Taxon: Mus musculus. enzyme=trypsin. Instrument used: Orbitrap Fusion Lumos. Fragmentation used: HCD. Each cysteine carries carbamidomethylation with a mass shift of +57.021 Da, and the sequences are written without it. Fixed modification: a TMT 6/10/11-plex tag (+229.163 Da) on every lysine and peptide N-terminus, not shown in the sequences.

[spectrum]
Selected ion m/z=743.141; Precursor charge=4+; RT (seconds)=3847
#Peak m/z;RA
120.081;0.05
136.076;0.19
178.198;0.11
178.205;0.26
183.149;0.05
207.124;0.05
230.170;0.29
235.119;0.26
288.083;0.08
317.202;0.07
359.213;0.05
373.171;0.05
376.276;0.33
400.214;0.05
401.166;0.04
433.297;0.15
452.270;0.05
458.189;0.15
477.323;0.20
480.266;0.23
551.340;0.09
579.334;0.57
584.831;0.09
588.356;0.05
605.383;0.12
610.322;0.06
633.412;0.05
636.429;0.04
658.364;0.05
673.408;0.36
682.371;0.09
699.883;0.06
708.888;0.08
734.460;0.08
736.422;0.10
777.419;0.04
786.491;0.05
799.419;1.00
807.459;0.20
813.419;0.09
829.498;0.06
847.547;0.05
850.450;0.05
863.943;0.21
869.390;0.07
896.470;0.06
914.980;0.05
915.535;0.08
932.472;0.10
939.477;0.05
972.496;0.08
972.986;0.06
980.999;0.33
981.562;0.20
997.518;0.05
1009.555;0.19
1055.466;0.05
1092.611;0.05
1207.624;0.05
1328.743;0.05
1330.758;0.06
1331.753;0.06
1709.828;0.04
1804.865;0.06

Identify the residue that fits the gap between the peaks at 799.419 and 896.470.
A gap of 97.051 fits proline (P), residue mass 97.053.

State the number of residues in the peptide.
Its length is 21 residues.

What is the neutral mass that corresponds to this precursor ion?
It comes to 2968.535 Da, via (m/z − 1.00728) × 4.

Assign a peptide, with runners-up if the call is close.
SYVYGPIPHTFDRDWVAMQTK
Match probability: 0.99

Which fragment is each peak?
b5 799.419; b3 579.334; y1 376.276; y14 2+ 980.999; intact tag 230.170; internal PH 235.119; b2 480.266; y12 2+ 863.943; y2 477.323; y5 807.459; a7 981.562; Imm-Y 136.076; b7 1009.555; y3 605.383; y4 736.422; y13 2+ 932.472; a3 551.340; y11 2+ 813.419; y9 2+ 682.371; b1 317.202; b6 896.470; internal PH-CO 207.124; y3-NH3 588.356; y7 1092.611; Imm-F 120.081; b14 2+ 939.477; a2 452.270; y8 1207.624

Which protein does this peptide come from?
Cytochrome c oxidase subunit 4 isoform 1, mitochondrial (Cox4i1, P19783), residues 123 to 143.

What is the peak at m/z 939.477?
m/z 939.477 is due to b14 2+, that is, the first 14 residues (SYVYGPIPHTFDRD), charge 2+.